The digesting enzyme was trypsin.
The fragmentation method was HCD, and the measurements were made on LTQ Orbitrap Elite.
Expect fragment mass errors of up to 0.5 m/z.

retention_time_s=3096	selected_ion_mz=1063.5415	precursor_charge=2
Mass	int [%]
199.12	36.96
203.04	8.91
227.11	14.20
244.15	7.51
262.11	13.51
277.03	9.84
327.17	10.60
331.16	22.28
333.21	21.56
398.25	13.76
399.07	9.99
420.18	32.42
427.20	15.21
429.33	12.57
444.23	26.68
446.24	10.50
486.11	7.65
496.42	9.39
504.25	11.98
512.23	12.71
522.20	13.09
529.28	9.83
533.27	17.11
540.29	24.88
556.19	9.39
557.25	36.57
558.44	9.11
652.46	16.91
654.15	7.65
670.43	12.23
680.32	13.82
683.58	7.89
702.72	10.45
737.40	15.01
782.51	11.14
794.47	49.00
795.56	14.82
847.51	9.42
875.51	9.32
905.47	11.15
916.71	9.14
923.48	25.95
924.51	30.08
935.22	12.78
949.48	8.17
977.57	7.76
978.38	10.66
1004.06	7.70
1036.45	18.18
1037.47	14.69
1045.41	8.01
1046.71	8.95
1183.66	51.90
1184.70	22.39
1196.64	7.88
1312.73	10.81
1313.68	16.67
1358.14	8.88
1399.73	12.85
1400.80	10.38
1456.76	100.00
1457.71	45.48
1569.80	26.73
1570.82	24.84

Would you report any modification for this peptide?
No modifications to list.

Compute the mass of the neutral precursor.
It is 2125.068 Da, since (m/z − 1.00728) × 2 gives that value.

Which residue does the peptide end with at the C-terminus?
Lysine [K].

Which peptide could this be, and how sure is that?
#1 LLSDQIGSEFIEGGFLSADK (prob. 0.90)

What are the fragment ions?
199.12 -> a(2) | 227.11 -> b(2) | 244.15 -> y(2)-H2O | 262.11 -> y(2) | 333.21 -> y(3) | 420.18 -> y(4) | 429.33 -> b(4) | 529.28 -> a(5) | 533.27 -> y(5) | 540.29 -> b(5)-NH3 | 557.25 -> b(5) | 558.44 -> b(5) isotope | 652.46 -> b(6)-H2O | 670.43 -> b(6) | 680.32 -> y(6) | 737.40 -> y(7) | 794.47 -> y(8) | 795.56 -> y(8) isotope | 905.47 -> y(9)-H2O | 923.48 -> y(9) | 1036.45 -> y(10) | 1037.47 -> y(10) isotope | 1183.66 -> y(11) | 1184.70 -> y(11) isotope | 1312.73 -> y(12) | 1399.73 -> y(13) | 1400.80 -> y(13) isotope | 1456.76 -> y(14) | 1457.71 -> y(14) isotope | 1569.80 -> y(15) | 1570.82 -> y(15) isotope